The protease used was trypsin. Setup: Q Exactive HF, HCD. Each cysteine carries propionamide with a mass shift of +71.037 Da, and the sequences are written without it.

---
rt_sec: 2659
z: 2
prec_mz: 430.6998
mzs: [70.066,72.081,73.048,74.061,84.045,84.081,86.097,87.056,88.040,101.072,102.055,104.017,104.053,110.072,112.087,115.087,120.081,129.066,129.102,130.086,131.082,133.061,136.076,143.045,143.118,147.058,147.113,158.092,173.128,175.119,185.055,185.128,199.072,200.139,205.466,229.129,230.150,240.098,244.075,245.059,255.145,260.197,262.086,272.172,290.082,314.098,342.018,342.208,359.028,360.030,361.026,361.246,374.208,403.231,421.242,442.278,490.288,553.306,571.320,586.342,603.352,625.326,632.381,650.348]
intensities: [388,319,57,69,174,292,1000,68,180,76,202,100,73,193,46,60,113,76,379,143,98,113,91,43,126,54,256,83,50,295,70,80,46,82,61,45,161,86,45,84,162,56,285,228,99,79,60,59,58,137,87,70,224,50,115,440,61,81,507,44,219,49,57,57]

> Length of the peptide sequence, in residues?
7 residues long.

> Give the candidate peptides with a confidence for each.
1. DCEGLPR (90%)

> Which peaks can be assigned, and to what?
- 70.07: immonium P
- 84.05: immonium E-H2O
- 86.10: immonium L/I
- 88.04: a1
- 102.06: immonium E
- 112.09: immonium R-NH3
- 158.09: y1-NH3
- 175.12: y1
- 255.15: y2-NH3
- 262.09: a2
- 272.17: y2
- 290.08: b2
- 442.28: y4
- 553.31: y5-H2O
- 571.32: y5

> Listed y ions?
y1, y2, y4 and y5.

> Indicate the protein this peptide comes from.
5'-3' exoribonuclease 2 (XRN2, Q9H0D6), residues 275 to 281.

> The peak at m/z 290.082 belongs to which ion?
It is b2 at m/z 290.082: the first 2 residues (DC), charge 1+.

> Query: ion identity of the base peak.
Assignment for m/z 86.097: immonium L/I, i.e. the immonium ion of leucine or isoleucine.